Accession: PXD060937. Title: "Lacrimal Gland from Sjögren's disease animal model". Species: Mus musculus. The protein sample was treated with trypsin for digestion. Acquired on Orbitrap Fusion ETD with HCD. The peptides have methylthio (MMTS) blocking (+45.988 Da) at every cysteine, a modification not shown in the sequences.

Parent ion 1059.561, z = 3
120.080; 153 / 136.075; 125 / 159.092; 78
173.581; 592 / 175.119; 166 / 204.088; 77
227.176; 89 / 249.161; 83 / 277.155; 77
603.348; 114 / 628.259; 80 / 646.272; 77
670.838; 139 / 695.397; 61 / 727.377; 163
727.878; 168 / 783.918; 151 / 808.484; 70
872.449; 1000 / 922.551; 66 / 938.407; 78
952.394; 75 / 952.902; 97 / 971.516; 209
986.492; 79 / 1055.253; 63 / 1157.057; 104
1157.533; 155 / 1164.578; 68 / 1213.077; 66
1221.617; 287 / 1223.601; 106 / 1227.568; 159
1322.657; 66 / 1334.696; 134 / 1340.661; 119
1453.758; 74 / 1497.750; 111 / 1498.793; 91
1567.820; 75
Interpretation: TSDDLNPEELLILLIYIYSVPGDVTLDR
Certainty: highly likely
Also possible: n/a
Elemental formula: C144H230N32O48 | Calculated monoisotopic mass: 3175.6540 Da | Intensity explained: 53% | Cleavages seen: 11 of 27 | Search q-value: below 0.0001 | Protein: Sec1 family domain-containing protein 2 (Scfd2, Q8BTY8) | Organism: Mus musculus | Observed mass: 3175.661 Da
Assignments: Y immonium 136.075 | y1 175.119 | internal-LL 227.176 | internal-IY-CO 249.161 | internal-IY 277.155 | y5 603.348 | b6-H2O 628.259 | b6 646.272 | internal-PEELLI 695.397 | y8 872.449 | y9 971.516 | y11 1221.617 | b11 1227.568 | b12-H2O 1322.657 | y12 1334.696 | b12 1340.661 | b13 1453.758 | y13 1497.750